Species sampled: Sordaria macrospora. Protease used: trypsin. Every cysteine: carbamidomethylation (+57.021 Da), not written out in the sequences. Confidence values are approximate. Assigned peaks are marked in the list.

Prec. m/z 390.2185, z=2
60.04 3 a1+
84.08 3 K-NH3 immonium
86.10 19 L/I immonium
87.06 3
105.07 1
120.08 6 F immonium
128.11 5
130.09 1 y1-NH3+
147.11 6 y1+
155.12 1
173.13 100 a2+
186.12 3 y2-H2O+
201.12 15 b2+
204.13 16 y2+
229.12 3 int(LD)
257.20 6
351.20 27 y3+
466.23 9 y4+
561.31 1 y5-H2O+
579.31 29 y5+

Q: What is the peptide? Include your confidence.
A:
* SILDFGK (firm)

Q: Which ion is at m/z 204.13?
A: The peak at m/z 204.13 belongs to y2+, i.e. the last 2 residues (GK), charge 1+.

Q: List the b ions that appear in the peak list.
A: b2.